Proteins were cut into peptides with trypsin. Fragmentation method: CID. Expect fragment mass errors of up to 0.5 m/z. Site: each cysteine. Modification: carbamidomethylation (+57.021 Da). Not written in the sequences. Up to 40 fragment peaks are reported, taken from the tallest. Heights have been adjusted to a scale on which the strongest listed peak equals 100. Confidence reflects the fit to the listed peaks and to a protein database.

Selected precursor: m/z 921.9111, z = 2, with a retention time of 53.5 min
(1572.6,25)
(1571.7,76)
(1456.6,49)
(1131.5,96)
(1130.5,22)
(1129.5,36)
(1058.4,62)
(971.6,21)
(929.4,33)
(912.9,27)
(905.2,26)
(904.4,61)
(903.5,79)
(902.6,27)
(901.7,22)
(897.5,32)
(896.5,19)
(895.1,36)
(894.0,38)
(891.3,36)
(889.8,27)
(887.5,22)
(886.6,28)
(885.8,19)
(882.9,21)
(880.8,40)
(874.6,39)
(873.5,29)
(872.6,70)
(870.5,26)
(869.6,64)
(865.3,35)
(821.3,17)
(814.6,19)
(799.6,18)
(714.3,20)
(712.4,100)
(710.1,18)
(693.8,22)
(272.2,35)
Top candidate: AAVDEDLAEGCPDLDPR, secure
Calculated mass: 1841.8102 Da
Share of listed intensity explained: 50%
Precursor neutral mass: 1841.808 Da
Fragment matches: 272.2 (y2), 712.4 (y6), 714.3 (b7), 872.6 (y7), 873.5 (y7 13C), 886.6 (y16^2+), 896.5 (b9-H2O), 912.9 (precursor-H2O^2+), 929.4 (y8), 971.6 (b10), 1058.4 (y9), 1129.5 (y10), 1130.5 (y10 13C), 1131.5 (b11), 1456.6 (b14), 1571.7 (b15), 1572.6 (b15 13C)